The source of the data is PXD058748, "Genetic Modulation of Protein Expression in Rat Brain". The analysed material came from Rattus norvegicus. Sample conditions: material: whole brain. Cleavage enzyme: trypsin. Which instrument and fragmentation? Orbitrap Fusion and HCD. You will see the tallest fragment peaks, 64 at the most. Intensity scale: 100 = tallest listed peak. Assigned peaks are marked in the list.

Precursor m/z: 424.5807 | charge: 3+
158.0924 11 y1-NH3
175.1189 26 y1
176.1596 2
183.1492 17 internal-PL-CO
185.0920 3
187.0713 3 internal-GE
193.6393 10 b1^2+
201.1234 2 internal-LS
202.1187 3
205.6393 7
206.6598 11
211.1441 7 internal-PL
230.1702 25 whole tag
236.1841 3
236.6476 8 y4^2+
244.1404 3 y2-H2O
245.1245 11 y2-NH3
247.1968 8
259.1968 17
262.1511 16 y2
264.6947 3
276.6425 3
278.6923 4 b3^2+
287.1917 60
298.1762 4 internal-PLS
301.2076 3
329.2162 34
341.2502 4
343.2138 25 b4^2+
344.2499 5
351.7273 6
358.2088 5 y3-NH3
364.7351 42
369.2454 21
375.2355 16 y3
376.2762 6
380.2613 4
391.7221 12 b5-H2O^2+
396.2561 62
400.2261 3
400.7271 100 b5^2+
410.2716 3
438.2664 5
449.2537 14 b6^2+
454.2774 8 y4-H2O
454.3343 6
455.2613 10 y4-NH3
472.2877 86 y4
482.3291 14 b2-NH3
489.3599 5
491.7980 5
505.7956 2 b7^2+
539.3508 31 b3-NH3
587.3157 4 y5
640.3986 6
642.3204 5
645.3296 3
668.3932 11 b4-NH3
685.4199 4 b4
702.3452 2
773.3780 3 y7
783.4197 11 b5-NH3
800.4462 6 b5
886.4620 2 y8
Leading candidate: [+229.1629]-RLGEDPLSR
Assignment confidence: 0.99
Modified residues: a TMT 6/10/11-plex tag on the N-terminus
Formula: C51[13C]4H95N16[15N]O17
Monoisotopic mass: 1270.7196 Da
Error: +0.5 ppm
Matched intensity: 59%
Backbone bonds with an ion: 8 of 8
Organism: Rattus norvegicus
Neutral mass: 1270.720 Da